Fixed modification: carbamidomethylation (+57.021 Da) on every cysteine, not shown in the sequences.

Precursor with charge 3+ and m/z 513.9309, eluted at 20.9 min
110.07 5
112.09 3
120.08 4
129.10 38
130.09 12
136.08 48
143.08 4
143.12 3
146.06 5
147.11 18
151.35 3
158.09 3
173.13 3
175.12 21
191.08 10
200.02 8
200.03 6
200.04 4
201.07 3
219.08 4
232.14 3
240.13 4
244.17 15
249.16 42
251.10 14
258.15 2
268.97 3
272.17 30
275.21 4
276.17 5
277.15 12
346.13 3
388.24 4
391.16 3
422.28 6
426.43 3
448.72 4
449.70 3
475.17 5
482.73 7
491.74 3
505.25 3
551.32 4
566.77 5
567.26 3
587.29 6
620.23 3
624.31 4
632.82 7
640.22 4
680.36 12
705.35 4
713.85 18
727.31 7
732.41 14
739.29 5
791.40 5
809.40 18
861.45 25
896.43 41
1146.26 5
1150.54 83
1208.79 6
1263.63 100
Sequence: LYISSDEKSEGRR
Est. probability: 0.99
Mods: none
Elemental formula: C64H106N20O24
Theoretical neutral mass: 1538.7689 Da
Mass error: +1.3 ppm
Explained intensity: 51%
Ion assignments: 112.09: R-NH3 immonium, 136.08: Y immonium, 158.09: y1-NH3, 175.12: y1, 240.13: int EK-H2O, 249.16: a2, 258.15: int EK, 277.15: b2, 388.24: y3, 566.77: y10-H2O 2+, 567.26: y10-NH3 2+, 587.29: y5-NH3, 713.85: y12 2+, 732.41: y6, 861.45: y7, 1150.54: y10, 1263.63: y11
Another precursor seems to contribute: MSEEEFKK (2+), giving 147.11: y1, 219.08: b2, 275.21: y2, 422.28: y3, 680.36: y5, 809.40: y6, 896.43: y7

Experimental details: Recorded for this sample: organism: Treponema phagedenis; material: cell pellet. For digestion, trypsin was used. The spectra were recorded on Q Exactive.